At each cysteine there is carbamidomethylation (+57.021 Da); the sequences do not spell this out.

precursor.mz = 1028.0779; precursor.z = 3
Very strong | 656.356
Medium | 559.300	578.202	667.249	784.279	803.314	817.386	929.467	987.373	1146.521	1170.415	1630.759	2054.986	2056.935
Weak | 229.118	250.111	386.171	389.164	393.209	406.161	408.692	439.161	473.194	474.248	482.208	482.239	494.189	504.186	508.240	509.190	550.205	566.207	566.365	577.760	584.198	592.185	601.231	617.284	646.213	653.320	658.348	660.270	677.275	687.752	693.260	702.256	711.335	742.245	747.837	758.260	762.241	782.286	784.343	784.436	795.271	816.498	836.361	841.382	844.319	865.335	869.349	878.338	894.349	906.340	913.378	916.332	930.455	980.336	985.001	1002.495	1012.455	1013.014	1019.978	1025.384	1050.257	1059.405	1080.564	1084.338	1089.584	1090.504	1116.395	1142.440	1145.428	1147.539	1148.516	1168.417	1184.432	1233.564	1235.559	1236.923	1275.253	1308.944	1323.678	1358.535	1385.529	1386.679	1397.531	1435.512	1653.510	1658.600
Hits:
1. TCQNYDLECMSMGCVSGCLCPPGMVR: probable, 90%
Elemental formula: C121H196N36O42S8 | Calculated mass: 3081.2074 Da | Share of listed intensity explained: 29% | Taxon: Homo sapiens | Measured neutral mass: 3081.212 Da
Peak labels: 559.300 = y5; 656.356 = y6; 408.692 = y7 2+; 929.467 = y8; 1146.521 = y10; 1233.564 = y11; 617.284 = y11 2+; 504.186 = b4; 667.249 = b5; 1184.432 = b9; 878.338 = b7-NH3; 482.239 = int PPGMV

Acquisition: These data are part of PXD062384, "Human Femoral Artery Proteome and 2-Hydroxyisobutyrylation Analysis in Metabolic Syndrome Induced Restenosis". Sampled organism(s): Homo sapiens. Protein digestion was performed with trypsin. Acquisition was done on timsTOF Pro. Fragment peaks have been charge-reduced to 1+ wherever their charge could be determined.